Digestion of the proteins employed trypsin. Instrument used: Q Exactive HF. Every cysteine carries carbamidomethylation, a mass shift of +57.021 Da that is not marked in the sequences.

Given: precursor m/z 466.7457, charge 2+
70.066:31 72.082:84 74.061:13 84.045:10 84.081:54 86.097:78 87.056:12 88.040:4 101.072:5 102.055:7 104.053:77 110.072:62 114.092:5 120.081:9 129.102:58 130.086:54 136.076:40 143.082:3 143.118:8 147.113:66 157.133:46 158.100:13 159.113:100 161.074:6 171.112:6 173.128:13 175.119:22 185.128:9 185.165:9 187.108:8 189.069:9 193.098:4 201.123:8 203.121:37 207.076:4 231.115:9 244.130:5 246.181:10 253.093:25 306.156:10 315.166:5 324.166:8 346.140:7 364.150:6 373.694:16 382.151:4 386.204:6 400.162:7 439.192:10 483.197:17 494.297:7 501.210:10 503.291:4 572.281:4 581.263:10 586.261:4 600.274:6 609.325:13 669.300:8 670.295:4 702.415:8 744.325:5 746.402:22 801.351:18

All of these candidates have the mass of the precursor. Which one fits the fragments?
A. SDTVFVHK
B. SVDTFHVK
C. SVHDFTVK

SVHDFTVK, option C.

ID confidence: 0.99
Explained peaks: 147.11 y1 +K; 246.18 y2 +V; 494.30 y4 +FT; 609.33 y5 +D; 373.69 y6(2+) +H; 187.11 b2 +SV; 324.17 b3 +H; 439.19 b4 +D; 586.26 b5 +F; 129.10 y1-H2O; 130.09 y1-NH3; 306.16 b3-H2O; 669.30 b6-H2O; 159.11 a2; 346.14 int DFT-H2O; 364.15 int DFT; 400.16 int HDF; 501.21 int HDFT; 72.08 imm(V); 74.06 imm(T); 84.08 imm(K-NH3); 88.04 imm(D); 110.07 imm(H); 120.08 imm(F)